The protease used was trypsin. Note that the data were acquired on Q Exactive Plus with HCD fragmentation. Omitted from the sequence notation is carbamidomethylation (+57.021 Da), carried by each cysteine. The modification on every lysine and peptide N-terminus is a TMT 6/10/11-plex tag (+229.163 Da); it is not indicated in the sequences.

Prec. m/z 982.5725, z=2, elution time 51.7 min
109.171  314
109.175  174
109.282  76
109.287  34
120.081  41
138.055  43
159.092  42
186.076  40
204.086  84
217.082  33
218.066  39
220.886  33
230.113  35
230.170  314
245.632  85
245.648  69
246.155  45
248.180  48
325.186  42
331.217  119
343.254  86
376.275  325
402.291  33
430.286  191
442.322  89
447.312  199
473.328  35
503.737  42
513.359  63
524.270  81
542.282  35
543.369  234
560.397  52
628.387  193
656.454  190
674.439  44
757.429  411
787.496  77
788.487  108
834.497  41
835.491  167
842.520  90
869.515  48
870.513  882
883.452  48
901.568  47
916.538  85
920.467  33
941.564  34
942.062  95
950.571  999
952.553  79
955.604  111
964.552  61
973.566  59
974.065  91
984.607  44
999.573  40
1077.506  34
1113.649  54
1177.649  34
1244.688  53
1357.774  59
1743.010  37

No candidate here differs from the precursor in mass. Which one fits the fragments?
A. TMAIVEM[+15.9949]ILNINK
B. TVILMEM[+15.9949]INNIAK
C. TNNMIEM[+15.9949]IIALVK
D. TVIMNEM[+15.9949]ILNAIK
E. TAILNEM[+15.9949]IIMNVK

Answer: B (TVILMEM[+15.9949]INNIAK). Match counts for b and y ions: 2 for A, 13 for B, 2 for C, 6 for D and 3 for E.

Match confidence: almost certain
Annotated peaks: parent-CH4SO++ (950.571) | y1 (376.275) | whole tag (230.170) | b3 (543.369) | y2 (447.312) | b2 (430.286) | b4 (656.454) | b1 (331.217) | y5 (788.487) | parent-NH3++ (974.065) | b6 (916.538) | b5 (787.496) | parent-H2O++ (973.566) | y10-CH4SO (1357.774) | y8-CH4SO (1113.649) | y9-CH4SO (1244.688) | y3 (560.397) | y6 (901.568) | y7-CH4SO (984.607) | y4 (674.439) | b7-CH4SO (999.573) | y8 (1177.649) | a2 (402.291)